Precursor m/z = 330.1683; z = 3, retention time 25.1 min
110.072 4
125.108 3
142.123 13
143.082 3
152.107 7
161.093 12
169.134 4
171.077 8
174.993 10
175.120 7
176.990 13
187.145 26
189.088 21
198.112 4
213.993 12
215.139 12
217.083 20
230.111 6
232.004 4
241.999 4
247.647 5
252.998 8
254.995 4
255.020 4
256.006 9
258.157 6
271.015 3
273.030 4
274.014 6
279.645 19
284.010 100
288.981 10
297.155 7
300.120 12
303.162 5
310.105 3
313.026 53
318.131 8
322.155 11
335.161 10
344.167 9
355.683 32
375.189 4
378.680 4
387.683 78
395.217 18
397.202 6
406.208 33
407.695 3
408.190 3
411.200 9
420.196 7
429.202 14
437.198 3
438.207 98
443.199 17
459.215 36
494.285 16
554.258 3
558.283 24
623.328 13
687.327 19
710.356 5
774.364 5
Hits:
  LTSEVHM[+15.9949]R (99%)
Mods: oxidation on M7; Chemical formula: C40H69N13O14S; Calculated mass: 987.4808 Da; Mass error: +2.3 ppm; Protein: Trafficking protein particle complex subunit 8 (TRAPPC8, Q9Y2L5); Location: 49-56; Species: Homo sapiens; Order not shown by the fragments: none
Ion assignments:
| m/z | ion |
|---|---|
| 110.072 | imm H |
| 161.093 | internal TS-CO |
| 171.077 | internal TS-H2O |
| 175.120 | y1 |
| 187.145 | a2 |
| 189.088 | internal TS |
| 198.112 | y3-CH4SO(2+) |
| 215.139 | b2 |
| 217.083 | internal SE |
| 230.111 | y3(2+) |
| 247.647 | y4-CH4SO(2+) |
| 258.157 | y2-CH4SO |
| 279.645 | y4(2+) |
| 300.120 | internal TSE-H2O |
| 318.131 | internal TSE |
| 322.155 | y2 |
| 335.161 | y5-H2O(2+) |
| 344.167 | y5(2+) |
| 355.683 | y6-CH4SO(2+) |
| 378.680 | y6-H2O(2+) |
| 387.683 | y6(2+) |
| 395.217 | y3-CH4SO |
| 406.208 | y7-CH4SO(2+) |
| 407.695 | b7(2+) |
| 429.202 | y7-H2O(2+) |
| 438.207 | y7(2+) |
| 459.215 | y3 |
| 494.285 | y4-CH4SO |
| 558.283 | y4 |
| 623.328 | y5-CH4SO |
| 687.327 | y5 |
| 710.356 | y6-CH4SO |
| 774.364 | y6 |

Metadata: Sample species: Homo sapiens. The protein sample was treated with trypsin for digestion. Acquired with HCD fragmentation.